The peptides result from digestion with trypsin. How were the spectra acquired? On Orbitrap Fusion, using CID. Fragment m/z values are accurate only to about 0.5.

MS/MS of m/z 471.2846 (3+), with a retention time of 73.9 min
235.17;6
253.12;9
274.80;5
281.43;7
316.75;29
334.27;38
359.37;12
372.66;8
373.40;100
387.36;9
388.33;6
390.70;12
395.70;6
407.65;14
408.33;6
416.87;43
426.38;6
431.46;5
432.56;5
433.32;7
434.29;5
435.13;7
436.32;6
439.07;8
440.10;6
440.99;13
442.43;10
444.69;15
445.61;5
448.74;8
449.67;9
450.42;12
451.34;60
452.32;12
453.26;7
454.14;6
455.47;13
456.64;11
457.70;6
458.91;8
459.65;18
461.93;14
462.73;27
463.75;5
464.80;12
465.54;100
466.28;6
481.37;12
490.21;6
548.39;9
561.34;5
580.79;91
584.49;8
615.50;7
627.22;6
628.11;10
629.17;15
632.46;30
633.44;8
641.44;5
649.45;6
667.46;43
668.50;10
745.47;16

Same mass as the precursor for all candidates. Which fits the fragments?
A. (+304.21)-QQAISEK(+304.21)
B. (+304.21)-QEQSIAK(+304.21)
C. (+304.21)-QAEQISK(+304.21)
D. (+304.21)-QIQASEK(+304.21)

Candidate A. Matched b and y ions stand at 11 for A, 3 for B, 5 for C and 7 for D.

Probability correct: 0.99
Annotated peaks: 451.34 y1 | 667.46 y3 | 334.27 y3++ | 390.70 y4++ | 426.38 y5++ | 561.34 b2 | 632.46 b3 | 745.47 b4 | 373.40 b4++ | 416.87 b5++ | 649.45 y3-H2O | 481.37 b6++ or y6-H2O++ | 465.54 precursor-H2O+++ | 452.32 y1 isotope | 633.44 b3 isotope | 668.50 y3 isotope